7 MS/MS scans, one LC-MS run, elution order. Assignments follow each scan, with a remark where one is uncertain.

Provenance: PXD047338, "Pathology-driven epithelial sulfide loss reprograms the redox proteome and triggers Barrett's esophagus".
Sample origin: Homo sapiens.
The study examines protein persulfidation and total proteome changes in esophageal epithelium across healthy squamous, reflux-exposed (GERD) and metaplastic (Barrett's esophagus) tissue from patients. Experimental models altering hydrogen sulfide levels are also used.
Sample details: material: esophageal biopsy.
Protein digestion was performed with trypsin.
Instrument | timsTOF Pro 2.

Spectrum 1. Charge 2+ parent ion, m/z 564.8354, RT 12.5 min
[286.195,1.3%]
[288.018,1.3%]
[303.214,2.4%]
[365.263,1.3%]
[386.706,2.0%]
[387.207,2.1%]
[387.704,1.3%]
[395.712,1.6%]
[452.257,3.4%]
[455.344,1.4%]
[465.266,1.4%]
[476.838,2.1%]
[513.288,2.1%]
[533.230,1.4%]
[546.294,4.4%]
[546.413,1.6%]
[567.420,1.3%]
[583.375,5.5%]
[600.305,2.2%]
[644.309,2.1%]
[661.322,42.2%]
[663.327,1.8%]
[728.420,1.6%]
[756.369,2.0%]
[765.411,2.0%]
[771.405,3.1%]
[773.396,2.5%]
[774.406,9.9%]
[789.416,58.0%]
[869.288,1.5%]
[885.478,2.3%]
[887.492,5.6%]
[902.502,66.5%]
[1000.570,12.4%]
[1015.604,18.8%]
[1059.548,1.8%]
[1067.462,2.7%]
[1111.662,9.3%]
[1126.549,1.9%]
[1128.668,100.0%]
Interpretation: LLKLDVNASR 0.99
Explained peaks: 546.294 (y5), 661.322 (y6 +D), 774.406 (y7 +L), 387.704 (y7++), 902.502 (y8 +K), 1015.604 (y9 +L), 583.375 (b5), 644.309 (y6-NH3), 885.478 (y8-NH3), 1128.668 (precursor)

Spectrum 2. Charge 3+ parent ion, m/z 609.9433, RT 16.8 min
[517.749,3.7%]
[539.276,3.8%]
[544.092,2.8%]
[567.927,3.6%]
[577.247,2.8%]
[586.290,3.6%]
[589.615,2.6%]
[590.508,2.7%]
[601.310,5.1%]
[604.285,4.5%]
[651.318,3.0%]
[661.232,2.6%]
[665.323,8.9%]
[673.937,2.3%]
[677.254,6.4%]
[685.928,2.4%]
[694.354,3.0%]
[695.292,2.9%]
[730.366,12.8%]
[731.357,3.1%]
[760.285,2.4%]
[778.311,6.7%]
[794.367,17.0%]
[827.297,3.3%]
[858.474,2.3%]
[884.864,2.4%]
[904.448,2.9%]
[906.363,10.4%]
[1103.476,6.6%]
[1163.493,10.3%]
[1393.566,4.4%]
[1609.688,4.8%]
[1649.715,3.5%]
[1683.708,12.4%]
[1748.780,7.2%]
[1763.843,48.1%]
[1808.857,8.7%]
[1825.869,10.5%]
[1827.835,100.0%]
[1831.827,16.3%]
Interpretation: RM(ox)EDETQKELETM(ox)R 0.90
Explained peaks: 665.323 (y5), 794.367 (y6 +E), 677.254 (b5), 778.311 (b6 +T), 906.363 (b7 +Q), 1163.493 (b9 +KE), 730.366 (y6-CH4SO), 904.448 (y7-H2O), 760.285 (b6-H2O)

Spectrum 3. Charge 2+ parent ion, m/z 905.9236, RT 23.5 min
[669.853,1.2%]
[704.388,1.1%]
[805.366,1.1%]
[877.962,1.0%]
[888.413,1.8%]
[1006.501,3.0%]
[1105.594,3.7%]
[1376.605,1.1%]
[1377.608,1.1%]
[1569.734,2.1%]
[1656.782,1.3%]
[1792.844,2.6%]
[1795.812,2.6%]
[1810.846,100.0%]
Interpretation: GPSYGEDVSNTTTAQKR 0.60; else anything else 0.40
Explained peaks: 1105.594 (y10), 1569.734 (y14), 1656.782 (y15 +S), 1810.846 (precursor)

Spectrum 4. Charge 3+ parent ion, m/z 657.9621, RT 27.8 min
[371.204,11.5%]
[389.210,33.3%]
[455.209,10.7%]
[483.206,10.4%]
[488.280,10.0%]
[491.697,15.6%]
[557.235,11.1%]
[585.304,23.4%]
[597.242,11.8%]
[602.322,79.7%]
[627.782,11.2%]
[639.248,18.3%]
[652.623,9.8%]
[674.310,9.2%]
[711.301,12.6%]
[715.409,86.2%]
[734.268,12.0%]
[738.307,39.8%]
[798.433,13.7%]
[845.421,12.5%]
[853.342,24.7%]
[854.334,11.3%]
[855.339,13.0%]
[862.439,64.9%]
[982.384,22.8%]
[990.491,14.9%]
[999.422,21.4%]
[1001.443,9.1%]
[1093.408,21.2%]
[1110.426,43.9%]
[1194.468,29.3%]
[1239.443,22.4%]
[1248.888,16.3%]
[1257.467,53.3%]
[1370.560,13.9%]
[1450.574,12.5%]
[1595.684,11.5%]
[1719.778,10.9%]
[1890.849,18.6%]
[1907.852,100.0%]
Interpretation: DLYLPLSLDDSDSLGDSM(ox) 0.60; else anything else 0.40
Explained peaks: 1257.467 (y12), 1370.560 (y13 +L), 602.322 (b5), 715.409 (b6 +L), 1719.778 (b16)

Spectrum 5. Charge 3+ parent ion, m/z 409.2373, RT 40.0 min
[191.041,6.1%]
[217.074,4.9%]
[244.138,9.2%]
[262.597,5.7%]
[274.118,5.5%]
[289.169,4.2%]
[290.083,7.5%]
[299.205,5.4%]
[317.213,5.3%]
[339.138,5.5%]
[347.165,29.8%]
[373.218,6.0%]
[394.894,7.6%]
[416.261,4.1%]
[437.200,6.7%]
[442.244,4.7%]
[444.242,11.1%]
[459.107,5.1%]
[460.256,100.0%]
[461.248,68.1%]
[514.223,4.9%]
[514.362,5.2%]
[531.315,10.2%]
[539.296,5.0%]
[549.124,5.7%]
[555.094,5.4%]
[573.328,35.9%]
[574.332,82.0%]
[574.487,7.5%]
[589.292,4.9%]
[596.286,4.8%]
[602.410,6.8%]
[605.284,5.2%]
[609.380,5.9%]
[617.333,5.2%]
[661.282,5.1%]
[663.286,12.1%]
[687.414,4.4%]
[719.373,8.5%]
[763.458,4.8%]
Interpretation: (pyro)-QSRALLSALQR 0.90
Explained peaks: 416.261 (y3 +LQR), 574.332 (y5 +SA), 687.414 (y6 +L), 539.296 (b5)

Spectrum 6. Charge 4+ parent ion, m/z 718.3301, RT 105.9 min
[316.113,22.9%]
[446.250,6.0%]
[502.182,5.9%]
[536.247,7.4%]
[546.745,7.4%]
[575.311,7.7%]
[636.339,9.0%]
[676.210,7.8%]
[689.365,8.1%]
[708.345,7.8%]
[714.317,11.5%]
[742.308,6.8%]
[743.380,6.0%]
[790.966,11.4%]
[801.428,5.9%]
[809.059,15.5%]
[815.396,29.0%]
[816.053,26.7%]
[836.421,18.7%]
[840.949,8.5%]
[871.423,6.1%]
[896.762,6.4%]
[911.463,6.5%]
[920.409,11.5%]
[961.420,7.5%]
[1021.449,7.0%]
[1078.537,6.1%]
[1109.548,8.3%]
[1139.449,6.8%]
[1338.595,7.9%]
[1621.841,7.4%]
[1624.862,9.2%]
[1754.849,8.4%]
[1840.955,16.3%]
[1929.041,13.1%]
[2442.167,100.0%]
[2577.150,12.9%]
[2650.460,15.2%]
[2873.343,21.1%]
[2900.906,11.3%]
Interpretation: AEDIPQM(ox)DDAFSQTVKEIFGGNADKK 0.90
Explained peaks: 575.311 (y5), 689.365 (y7 +GG), 836.421 (y8 +F), 1078.537 (y10 +EI), 1621.841 (y15), 2442.167 (y22), 316.113 (b3 +AED), 961.420 (b17++), 911.463 (y17-H2O++)

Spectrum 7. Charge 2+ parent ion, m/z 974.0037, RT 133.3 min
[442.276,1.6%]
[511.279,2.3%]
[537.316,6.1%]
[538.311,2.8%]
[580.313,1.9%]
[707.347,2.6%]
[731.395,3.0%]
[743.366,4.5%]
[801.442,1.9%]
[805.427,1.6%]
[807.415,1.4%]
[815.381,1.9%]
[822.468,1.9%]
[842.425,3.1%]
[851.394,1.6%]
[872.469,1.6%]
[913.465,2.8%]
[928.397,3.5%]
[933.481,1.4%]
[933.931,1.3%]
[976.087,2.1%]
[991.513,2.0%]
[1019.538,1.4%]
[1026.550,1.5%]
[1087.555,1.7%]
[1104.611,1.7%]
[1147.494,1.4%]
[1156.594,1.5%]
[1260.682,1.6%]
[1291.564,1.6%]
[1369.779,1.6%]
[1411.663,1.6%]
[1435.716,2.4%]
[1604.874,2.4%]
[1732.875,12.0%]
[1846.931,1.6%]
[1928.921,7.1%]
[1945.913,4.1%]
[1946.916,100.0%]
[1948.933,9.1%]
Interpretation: VNPTVFFDIAVDGEPLGR at M+1 0.90
Explained peaks: 442.276 (y4), 743.366 (y7 +DGE), 842.425 (y8 +V), 913.465 (y9 +A), 1026.550 (y10 +I), 1435.716 (y13 +FFD), 1732.875 (y16 +PTV), 1846.931 (y17 +N), 511.279 (b5), 805.427 (b7 +FF), 1087.555 (b10-NH3)